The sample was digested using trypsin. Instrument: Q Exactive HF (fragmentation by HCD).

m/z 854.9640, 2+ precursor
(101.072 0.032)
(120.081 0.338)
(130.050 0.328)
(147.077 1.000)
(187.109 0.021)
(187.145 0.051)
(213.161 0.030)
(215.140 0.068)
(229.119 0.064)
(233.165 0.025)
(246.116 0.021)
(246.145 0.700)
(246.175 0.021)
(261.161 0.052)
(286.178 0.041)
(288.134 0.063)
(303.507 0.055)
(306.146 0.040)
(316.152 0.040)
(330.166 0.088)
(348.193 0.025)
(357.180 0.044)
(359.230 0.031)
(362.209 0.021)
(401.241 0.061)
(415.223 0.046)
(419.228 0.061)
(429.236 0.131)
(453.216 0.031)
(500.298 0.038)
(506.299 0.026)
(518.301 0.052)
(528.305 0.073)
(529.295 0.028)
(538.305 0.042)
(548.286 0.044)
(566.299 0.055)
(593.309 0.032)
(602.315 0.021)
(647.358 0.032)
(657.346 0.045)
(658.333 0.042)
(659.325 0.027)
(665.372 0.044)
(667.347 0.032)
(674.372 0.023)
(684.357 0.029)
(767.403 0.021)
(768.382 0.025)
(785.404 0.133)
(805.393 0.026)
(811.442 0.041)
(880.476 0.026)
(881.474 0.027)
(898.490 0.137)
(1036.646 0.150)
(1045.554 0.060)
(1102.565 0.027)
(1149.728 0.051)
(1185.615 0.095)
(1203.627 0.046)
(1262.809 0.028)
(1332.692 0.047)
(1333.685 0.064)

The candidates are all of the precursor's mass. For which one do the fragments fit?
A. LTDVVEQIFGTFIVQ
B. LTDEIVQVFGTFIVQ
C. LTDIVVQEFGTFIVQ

Pick A, LTDVVEQIFGTFIVQ. Looking at matched b and y ions, we get 14 for A, 11 for B and 11 for C.

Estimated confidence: confident, 99%
Assigned peaks:
147.077  y1
246.145  y2
120.081  immonium F
130.050  y1-NH3
898.490  b8
785.404  b7
429.236  b4
1185.615  b11-H2O
330.166  b3
528.305  b5
215.140  b2
229.119  y2-NH3
1333.685  b12-H2O M+1
288.134  int FGT-H2O
401.241  a4
419.228  int IFGT
1045.554  b9
261.161  int IF
187.145  a2
1332.692  b12-H2O
1203.627  b11
657.346  b6
357.180  int VEQ
811.442  y7
316.152  int TDV
306.146  int FGT
101.072  immonium Q
453.216  int FGTF
359.230  y3
213.161  int IV
881.474  b8-H2O M+1
506.299  y4
880.476  b8-H2O
768.382  b7-NH3
233.165  int IF-CO
362.209  int TFI
767.403  b7-H2O